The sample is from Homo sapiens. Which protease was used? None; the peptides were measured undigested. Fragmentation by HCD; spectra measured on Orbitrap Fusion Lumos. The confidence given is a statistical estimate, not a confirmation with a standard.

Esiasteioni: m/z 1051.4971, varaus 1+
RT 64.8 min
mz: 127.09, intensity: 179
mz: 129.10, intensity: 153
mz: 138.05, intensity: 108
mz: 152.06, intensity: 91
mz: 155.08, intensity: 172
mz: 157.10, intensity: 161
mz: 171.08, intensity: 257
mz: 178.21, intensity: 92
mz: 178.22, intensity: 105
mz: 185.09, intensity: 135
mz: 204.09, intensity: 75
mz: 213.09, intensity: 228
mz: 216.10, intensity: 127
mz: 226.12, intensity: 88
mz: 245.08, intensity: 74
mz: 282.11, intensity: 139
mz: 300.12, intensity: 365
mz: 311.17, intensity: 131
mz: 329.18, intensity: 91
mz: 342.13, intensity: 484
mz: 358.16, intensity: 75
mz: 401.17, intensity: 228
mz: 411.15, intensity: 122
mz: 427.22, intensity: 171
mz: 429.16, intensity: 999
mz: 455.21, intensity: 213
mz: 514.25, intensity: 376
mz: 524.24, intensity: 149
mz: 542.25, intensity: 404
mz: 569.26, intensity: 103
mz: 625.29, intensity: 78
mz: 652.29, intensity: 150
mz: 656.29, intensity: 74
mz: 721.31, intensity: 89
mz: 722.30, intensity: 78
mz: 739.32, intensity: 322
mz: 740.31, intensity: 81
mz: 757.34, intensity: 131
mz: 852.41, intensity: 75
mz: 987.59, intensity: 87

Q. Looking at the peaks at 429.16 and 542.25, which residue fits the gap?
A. Between the peaks lies a gap of 113.09, matching leucine or isoleucine (L/I), for which the residue mass is 113.08.

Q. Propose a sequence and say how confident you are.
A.
- SPDEINTIY - 0.99

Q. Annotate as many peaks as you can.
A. 157.10 is a2+; 185.09 is b2+; 213.09 is internal PD; 216.10 is internal NT; 245.08 is internal DE; 300.12 is b3+; 311.17 is internal INT-H2O; 329.18 is internal INT; 342.13 is internal PDE; 358.16 is internal DEI; 401.17 is a4+; 411.15 is b4-H2O+; 429.16 is b4+; 455.21 is internal PDEI; 514.25 is a5+; 524.24 is b5-H2O+; 542.25 is b5+; 569.26 is internal PDEIN; 656.29 is b6+; 739.32 is b7-H2O+; 740.31 is b7-NH3+; 757.34 is b7+; 852.41 is b8-H2O+